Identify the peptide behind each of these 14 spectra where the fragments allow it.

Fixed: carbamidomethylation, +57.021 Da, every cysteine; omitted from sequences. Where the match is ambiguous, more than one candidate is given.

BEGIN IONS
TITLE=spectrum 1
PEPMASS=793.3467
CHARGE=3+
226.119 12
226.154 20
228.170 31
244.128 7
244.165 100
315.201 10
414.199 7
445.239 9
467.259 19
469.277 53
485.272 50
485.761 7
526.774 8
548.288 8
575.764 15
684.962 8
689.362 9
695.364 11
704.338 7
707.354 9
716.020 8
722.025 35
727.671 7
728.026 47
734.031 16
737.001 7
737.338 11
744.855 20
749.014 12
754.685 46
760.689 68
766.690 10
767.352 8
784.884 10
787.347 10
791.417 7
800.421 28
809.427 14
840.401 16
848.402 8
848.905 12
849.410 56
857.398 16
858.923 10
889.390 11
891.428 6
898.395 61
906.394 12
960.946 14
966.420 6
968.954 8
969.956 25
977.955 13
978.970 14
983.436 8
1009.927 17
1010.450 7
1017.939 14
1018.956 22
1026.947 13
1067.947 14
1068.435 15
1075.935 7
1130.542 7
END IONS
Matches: none found

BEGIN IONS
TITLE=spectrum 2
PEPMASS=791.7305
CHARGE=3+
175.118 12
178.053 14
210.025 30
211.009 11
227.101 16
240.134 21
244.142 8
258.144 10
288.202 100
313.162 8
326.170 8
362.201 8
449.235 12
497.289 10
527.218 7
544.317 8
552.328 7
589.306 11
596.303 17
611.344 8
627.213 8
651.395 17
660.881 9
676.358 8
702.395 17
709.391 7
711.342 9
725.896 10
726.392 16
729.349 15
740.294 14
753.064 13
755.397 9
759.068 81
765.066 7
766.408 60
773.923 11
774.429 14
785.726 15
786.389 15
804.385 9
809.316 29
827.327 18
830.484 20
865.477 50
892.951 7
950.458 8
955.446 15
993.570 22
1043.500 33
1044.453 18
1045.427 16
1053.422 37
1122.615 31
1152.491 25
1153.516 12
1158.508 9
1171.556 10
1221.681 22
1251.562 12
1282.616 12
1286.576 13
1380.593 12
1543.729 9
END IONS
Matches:
1. RSS[Phospho]SELSPEVVEKVGLFSSQK	60%
2. RSSS[Phospho]ELSPEVVEKVGLFSSQK	25%
3. RS[Phospho]SSELSPEVVEKVGLFSSQK	15%
Labelled peaks (best match): 362.201 y3 | 449.235 y4 | 596.303 y5 | 709.391 y6 | 766.408 y7 | 865.477 y8 | 993.570 y9 | 497.289 y9++ | 1122.615 y10 | 1221.681 y11 | 611.344 y11++ | 660.881 y12++ | 773.923 y14++ | 244.142 b2 | 627.213 b5 | 740.294 b6 | 827.327 b7 | 1053.422 b9 | 527.218 b9++ | 1152.491 b10 | 1251.562 b11 | 1380.593 b12 | 804.385 b14++ | 258.144 y2-NH3 | 313.162 b3-H3PO4 | 729.349 b7-H3PO4 | 809.316 b7-H2O | 955.446 b9-H3PO4 | 1282.616 b12-H3PO4 | 755.397 b14-H3PO4++ | 759.068 parent-H3PO4+++ | 785.726 parent-H2O+++ | 227.101 int. PE | 326.170 int. PEV | 774.429 y14++ iso1

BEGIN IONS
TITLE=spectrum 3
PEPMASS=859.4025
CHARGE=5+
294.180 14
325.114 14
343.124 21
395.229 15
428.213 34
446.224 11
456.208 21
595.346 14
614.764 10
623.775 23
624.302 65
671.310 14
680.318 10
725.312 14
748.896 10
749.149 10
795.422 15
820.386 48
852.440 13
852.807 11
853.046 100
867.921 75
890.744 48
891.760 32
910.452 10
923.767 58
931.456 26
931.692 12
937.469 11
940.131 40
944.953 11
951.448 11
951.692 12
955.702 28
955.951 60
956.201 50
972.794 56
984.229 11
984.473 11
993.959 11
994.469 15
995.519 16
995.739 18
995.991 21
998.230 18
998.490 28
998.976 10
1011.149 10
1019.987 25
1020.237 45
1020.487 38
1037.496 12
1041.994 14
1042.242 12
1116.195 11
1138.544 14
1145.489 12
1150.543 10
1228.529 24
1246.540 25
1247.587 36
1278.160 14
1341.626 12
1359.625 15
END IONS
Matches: no confident match

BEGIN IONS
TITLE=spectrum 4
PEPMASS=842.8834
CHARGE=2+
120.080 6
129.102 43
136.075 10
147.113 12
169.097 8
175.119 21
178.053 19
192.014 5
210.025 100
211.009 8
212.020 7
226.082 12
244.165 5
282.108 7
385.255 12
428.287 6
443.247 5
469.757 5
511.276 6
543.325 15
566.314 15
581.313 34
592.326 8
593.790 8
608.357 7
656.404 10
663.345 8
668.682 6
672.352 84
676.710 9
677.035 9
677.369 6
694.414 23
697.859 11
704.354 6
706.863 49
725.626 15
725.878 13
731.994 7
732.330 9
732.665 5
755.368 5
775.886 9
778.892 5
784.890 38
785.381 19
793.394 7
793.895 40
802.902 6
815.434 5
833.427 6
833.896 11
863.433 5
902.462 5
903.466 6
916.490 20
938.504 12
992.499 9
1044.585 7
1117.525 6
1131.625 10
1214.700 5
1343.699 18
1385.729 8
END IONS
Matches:
1. SSS[Phospho]PDSKMELGTPLR	80%
2. S[Phospho]SSPDSKMELGTPLR	15%
Labelled peaks (best match): 175.119 y1 | 385.255 y3 | 543.325 y5 | 656.404 y6 | 916.490 y8 | 1044.585 y9 | 1131.625 y10 | 566.314 y10++ | 1343.699 y12 | 672.352 y12++ | 663.345 y12-H2O++ | 793.895 parent-H3PO4++

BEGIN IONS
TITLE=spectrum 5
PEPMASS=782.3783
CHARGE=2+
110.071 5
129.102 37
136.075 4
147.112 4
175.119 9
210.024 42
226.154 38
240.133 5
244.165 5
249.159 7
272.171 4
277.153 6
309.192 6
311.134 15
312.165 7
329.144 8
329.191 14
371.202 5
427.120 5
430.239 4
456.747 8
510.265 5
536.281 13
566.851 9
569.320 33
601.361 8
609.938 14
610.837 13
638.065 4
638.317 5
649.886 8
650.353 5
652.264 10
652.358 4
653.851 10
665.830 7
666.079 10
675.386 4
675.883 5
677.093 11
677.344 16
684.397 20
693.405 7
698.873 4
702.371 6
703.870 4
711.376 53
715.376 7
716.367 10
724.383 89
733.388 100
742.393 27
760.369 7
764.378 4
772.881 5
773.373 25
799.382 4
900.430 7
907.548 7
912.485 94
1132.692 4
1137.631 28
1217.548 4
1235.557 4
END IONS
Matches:
1. SGTT[Phospho]PKPVTNATPGR	80%
2. S[Phospho]GTTPKPVTNATPGR	15%
Labelled peaks (best match): 175.119 y1 | 329.191 y3 | 430.239 y4 | 716.367 y7 | 912.485 y9 | 456.747 y9++ | 1137.631 y11 | 569.320 y11++ | 427.120 b4 | 652.264 b6 | 1235.557 b12 | 312.165 y3-NH3 | 610.837 y12-H3PO4++ | 329.144 b4-H3PO4 | 1217.548 b12-H2O | 733.388 parent-H3PO4++ | 773.373 parent-H2O++

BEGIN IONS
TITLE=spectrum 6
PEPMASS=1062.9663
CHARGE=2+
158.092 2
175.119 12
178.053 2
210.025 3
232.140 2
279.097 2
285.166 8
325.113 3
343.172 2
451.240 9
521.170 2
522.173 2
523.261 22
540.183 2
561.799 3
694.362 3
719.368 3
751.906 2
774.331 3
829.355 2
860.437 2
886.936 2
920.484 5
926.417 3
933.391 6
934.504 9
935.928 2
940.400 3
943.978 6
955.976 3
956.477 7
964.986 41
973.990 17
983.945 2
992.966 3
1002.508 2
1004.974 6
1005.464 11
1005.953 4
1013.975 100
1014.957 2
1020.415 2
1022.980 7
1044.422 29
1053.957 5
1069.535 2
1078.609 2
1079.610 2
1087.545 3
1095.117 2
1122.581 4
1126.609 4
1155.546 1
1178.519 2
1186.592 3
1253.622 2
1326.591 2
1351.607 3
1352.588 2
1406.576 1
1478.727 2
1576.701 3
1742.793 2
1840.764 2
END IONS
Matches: no peptide assigned

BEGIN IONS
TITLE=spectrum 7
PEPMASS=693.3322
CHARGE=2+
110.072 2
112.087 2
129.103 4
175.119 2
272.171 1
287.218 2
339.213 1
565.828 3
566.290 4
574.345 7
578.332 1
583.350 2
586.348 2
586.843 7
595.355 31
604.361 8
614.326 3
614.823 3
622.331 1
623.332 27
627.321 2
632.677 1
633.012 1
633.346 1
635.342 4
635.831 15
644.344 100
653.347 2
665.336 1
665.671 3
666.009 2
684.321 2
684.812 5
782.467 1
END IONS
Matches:
1. RLS[Phospho]S[Phospho]PRTRPR	90%
2. RLSS[Phospho]PRT[Phospho]RPR	5%
Modified residues: phosphorylation on S3 and phosphorylation on S4; Backbone bonds with an ion: 3 of 9; Order not fixed by the main ion series: R1-S4, P5-R8
Labelled peaks (best match): 175.119 y1 | 272.171 y2 | 782.467 y6 | 566.290 y9-H3PO4++ | 339.213 b3-H3PO4 | 644.344 parent-H3PO4++ | 684.321 parent-H2O++ | 684.812 parent-NH3++ | 112.087 imm. R-NH3

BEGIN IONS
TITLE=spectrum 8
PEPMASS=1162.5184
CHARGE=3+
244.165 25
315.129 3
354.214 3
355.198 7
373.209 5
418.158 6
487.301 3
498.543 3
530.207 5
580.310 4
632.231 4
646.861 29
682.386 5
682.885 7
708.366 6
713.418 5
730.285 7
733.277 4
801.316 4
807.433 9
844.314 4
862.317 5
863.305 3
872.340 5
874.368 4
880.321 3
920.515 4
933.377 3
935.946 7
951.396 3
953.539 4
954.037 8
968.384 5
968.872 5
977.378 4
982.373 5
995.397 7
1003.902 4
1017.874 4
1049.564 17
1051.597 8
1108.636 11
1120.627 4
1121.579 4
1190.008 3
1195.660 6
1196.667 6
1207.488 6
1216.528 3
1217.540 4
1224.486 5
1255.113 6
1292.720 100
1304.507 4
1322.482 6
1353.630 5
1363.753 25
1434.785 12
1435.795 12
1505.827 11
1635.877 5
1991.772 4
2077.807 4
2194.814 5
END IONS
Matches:
1. DSNTS[Phospho]YTETKDPSCGQEAAAPSGPQLQVLEPK	55%
2. DSNTSYT[Phospho]ETKDPSCGQEAAAPSGPQLQVLEPK	20%
3. DSNTSYTET[Phospho]KDPSCGQEAAAPSGPQLQVLEPK	15%
Labelled peaks (best match): 244.165 y2 | 373.209 y3 | 713.418 y6 | 1051.597 y9 | 1108.636 y10 | 1195.660 y11 | 1292.720 y12 | 646.861 y12++ | 1363.753 y13 | 682.386 y13++ | 1434.785 y14 | 1505.827 y15 | 418.158 b4 | 1322.482 b11 | 862.317 b15++ | 355.198 y3-H2O | 880.321 b8-H3PO4 | 1224.486 b11-H3PO4 | 977.378 b18-H3PO4++ | 1017.874 b18-NH3++ | 315.129 int. GQE | 530.207 int. PSCGQ | 580.310 int. PSGPQL | 682.885 y13++ iso1 | 1196.667 y11 iso1 | 1435.795 y14 iso1

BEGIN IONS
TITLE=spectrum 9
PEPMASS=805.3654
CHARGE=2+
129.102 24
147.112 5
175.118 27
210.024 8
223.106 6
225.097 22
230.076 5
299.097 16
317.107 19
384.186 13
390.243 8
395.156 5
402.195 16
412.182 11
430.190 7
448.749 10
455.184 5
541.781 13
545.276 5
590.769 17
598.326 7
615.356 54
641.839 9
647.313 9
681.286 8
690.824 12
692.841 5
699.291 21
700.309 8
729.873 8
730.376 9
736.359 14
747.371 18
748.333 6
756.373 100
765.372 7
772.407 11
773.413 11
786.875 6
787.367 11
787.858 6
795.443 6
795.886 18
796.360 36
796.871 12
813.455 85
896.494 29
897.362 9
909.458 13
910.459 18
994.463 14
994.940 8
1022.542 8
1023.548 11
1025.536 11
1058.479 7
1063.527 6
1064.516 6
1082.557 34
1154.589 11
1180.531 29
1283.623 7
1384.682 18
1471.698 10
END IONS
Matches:
1. GGDSIGET[Phospho]PTPGASKR	98%
Modified residues: phosphorylation on T8; Backbone bonds with an ion: 9 of 15; Order not fixed by the main ion series: G6-E7, P9-T10, P11-A13, S14-K15
Labelled peaks: 175.118 y1 | 390.243 y3 | 615.356 y6 | 813.455 y8 | 994.463 y9 | 1180.531 y11 | 590.769 y11++ | 647.313 y12++ | 690.824 y13++ | 748.333 y14++ | 230.076 b3 | 317.107 b4 | 430.190 b5 | 598.326 y6-NH3 | 795.443 y8-H2O | 896.494 y9-H3PO4 | 448.749 y9-H3PO4++ | 1025.536 y10-H3PO4 | 1082.557 y11-H3PO4 | 541.781 y11-H3PO4++ | 641.839 y13-H3PO4++ | 299.097 b4-H2O | 412.182 b5-H2O | 699.291 b8-H3PO4 | 402.195 a5 | 756.373 parent-H3PO4++ | 796.360 parent-H2O++ | 796.871 parent-H2O++ iso1

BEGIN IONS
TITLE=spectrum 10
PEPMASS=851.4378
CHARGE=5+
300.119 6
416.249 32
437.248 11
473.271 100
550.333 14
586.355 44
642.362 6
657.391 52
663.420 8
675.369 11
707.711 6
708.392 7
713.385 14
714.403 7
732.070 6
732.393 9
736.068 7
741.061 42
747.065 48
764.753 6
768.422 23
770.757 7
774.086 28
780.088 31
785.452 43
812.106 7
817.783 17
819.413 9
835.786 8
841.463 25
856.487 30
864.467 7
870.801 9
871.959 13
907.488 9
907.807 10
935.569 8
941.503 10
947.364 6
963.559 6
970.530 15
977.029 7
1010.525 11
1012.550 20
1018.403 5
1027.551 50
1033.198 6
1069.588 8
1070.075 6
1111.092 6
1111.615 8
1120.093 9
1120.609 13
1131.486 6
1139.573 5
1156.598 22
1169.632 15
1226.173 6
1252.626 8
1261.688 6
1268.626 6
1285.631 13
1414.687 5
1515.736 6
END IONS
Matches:
1. TVVHLLSGKS[Phospho]PKKSAEPLANTVLASETEEEGNAQALGPTAK	65%
2. TVVHLLSGKSPKKS[Phospho]AEPLANTVLASETEEEGNAQALGPTAK	25%
3. TVVHLLS[Phospho]GKSPKKSAEPLANTVLASETEEEGNAQALGPTAK	5%
Labelled peaks (best match): 416.249 y4 | 473.271 y5 | 586.355 y6 | 657.391 y7 | 785.452 y8 | 856.487 y9 | 970.530 y10 | 1027.551 y11 | 1156.598 y12 | 1285.631 y13 | 1414.687 y14 | 1515.736 y15 | 437.248 b4 | 550.333 b5 | 663.420 b6 | 935.569 b9 | 871.959 b16++ | 977.029 b18++ | 1012.550 b19++ | 675.369 b19+++ | 713.385 b20+++ | 1120.093 b21++ | 747.065 b21+++ | 1169.632 b22++ | 780.088 b22+++ | 1226.173 b23++ | 817.783 b23+++ | 1261.688 b24++ | 841.463 b24+++ | 1033.198 b29+++ | 768.422 y8-NH3 | 1010.525 y11-NH3 | 1139.573 y12-NH3 | 963.559 b19-H3PO4++ | 1111.092 b21-H2O++ | 1120.609 b21++ iso1

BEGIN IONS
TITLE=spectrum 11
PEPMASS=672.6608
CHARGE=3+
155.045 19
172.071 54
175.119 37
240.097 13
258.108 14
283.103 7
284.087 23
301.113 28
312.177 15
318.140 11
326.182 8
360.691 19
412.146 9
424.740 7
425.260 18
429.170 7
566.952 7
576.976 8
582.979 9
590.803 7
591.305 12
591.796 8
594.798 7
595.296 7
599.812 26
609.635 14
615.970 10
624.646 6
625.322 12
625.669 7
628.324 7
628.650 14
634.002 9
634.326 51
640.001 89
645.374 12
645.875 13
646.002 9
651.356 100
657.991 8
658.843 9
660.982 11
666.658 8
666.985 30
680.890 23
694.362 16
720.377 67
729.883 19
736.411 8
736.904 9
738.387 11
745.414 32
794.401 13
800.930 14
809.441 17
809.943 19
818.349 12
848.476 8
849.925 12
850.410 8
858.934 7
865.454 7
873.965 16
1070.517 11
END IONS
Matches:
1. GNEQEAAKNKKS[Phospho]PEIHR	99%
Modified residues: phosphorylation on S12; Backbone bonds with an ion: 13 of 16; Order not fixed by the main ion series: G1-N2, N9-K10, P13-E14
Labelled peaks: 175.119 y1 | 312.177 y2 | 425.260 y3 | 651.356 y5 | 326.182 y5++ | 818.349 y6 | 594.798 y9++ | 658.843 y10++ | 694.362 y11++ | 729.883 y12++ | 794.401 y13++ | 172.071 b2 | 301.113 b3 | 429.170 b4 | 1070.517 b10 | 599.812 b11++ | 634.326 y5-NH3 | 720.377 y6-H3PO4 | 360.691 y6-H3PO4++ | 848.476 y7-H3PO4 | 424.740 y7-H3PO4++ | 645.374 y11-H3PO4++ | 680.890 y12-H3PO4++ | 745.414 y13-H3PO4++ | 809.441 y14-H3PO4++ | 849.925 y14-NH3++ | 873.965 y15-H3PO4++ | 155.045 b2-NH3 | 283.103 b3-H2O | 284.087 b3-NH3 | 412.146 b4-NH3 | 590.803 b11-H2O++ | 591.305 b11-NH3++ | 640.001 parent-H3PO4+++ | 666.658 parent-H2O+++ | 666.985 parent-NH3+++ | 240.097 int. EQ-H2O | 258.108 int. EQ | 591.796 b11-NH3++ iso1 | 595.296 y9++ iso1 | 645.875 y11-H3PO4++ iso1 | 809.943 y14-H3PO4++ iso1

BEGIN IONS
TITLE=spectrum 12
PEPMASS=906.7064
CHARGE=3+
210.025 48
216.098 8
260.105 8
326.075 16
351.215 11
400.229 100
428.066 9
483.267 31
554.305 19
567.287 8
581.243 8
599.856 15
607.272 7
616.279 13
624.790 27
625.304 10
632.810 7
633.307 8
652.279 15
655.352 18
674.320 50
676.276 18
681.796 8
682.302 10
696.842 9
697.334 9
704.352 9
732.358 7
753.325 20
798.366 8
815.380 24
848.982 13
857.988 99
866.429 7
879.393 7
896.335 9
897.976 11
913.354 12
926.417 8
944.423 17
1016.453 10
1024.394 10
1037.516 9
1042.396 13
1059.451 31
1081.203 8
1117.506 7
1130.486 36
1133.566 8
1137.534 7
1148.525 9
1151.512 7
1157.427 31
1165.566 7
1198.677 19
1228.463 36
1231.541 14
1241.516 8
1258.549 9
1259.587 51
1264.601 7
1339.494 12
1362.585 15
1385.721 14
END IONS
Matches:
1. SGT[Phospho]PPRPGSVTNMQADECTAT[Phospho]PQR	75%
2. S[Phospho]GTPPRPGSVTNMQADECTAT[Phospho]PQR	25%
Labelled peaks (best match): 400.229 y3 | 581.243 y4 | 652.279 y5 | 753.325 y6 | 913.354 y7 | 1042.396 y8 | 1157.427 y9 | 1228.463 y10 | 326.075 b3 | 676.276 b6 | 1016.453 b10 | 1117.506 b11 | 1231.541 b12 | 616.279 b12++ | 1362.585 b13 | 681.796 b13++ | 483.267 y4-H3PO4 | 554.305 y5-H3PO4 | 655.352 y6-H3PO4 | 815.380 y7-H3PO4 | 896.335 y7-NH3 | 944.423 y8-H3PO4 | 1024.394 y8-H2O | 1059.451 y9-H3PO4 | 1130.486 y10-H3PO4 | 1258.549 y11-H3PO4 | 1339.494 y11-NH3 | 1133.566 b12-H3PO4 | 567.287 b12-H3PO4++ | 607.272 b12-H2O++ | 1264.601 b13-H3PO4 | 632.810 b13-H3PO4++ | 696.842 b14-H3PO4++ | 216.098 int. TN | 260.105 int. MQ | 351.215 int. PPR | 633.307 b13-H3PO4++ iso1 | 682.302 b13++ iso1 | 697.334 b14-H3PO4++ iso1

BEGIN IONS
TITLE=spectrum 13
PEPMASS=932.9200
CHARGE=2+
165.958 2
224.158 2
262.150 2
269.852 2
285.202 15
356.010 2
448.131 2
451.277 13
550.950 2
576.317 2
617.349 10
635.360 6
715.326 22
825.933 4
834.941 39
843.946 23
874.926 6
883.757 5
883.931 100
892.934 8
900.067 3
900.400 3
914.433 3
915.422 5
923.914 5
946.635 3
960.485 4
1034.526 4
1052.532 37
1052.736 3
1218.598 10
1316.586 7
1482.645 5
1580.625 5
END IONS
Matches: unidentified

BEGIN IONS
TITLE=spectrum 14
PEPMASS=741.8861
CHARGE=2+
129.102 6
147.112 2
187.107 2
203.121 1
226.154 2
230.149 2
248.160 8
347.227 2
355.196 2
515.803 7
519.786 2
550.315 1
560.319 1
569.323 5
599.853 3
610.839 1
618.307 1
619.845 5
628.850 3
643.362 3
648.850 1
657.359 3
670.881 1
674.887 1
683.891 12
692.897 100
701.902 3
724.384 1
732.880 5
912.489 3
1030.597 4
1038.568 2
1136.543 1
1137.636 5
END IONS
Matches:
1. VSVS[Phospho]PGRTSGKVTK	99%
Modified residues: phosphorylation on S4; Backbone bonds with an ion: 5 of 13; Order not fixed by the main ion series: V1-S2, V3-S4, P5-K11
Labelled peaks: 147.112 y1 | 248.160 y2 | 347.227 y3 | 1030.597 y10 | 515.803 y10++ | 187.107 b2 | 1136.543 b11 | 618.307 b12++ | 129.102 y1-H2O | 230.149 y2-H2O | 550.315 y11-H3PO4++ | 599.853 y12-H3PO4++ | 643.362 y13-H3PO4++ | 355.196 b4-H3PO4 | 1038.568 b11-H3PO4 | 519.786 b11-H3PO4++ | 1137.636 b12-H3PO4 | 569.323 b12-H3PO4++ | 619.845 b13-H3PO4++ | 692.897 parent-H3PO4++ | 732.880 parent-H2O++

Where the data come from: Material from Mus musculus was analysed. Data were collected on Q Exactive Plus.